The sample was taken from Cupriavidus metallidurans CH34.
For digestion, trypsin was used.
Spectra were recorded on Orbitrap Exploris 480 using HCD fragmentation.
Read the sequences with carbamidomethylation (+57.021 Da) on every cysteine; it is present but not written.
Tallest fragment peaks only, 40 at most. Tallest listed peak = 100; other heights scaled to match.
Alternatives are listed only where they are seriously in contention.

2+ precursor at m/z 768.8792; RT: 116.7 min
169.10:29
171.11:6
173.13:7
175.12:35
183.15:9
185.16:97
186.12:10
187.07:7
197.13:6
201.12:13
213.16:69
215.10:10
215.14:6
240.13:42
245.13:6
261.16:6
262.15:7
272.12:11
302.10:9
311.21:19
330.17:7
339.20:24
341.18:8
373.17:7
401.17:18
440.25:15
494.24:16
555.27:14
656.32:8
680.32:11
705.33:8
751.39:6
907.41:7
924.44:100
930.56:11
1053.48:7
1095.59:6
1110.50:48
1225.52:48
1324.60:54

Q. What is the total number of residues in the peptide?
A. 13 residues.

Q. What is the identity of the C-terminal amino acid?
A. Arginine, i.e. R.

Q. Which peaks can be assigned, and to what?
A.
y1	175.12
y4	494.24
y5	680.32
y7	924.44
y8	1053.48
y9	1110.50
y10	1225.52
y11	1324.60
b2	213.16
y7-NH3	907.41
a2	185.16
internal GE	187.07
internal VD	215.10
internal PF	245.13
internal VDG	272.12
internal DGE	302.10
internal VDGE	401.17

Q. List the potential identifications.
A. VIVDGEPFWGFDR
Estimated probability: 0.99
Other possibilities: none

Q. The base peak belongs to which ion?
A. The identity of the m/z 924.44 peak is y7: the last 7 residues (PFWGFDR), charge 1+.

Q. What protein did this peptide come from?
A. 2-hydroxychromene-2-carboxylate isomerase (Rmet_0109, Q1LS81), residues 176 to 188.

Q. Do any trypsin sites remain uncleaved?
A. None present.

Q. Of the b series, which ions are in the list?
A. b2.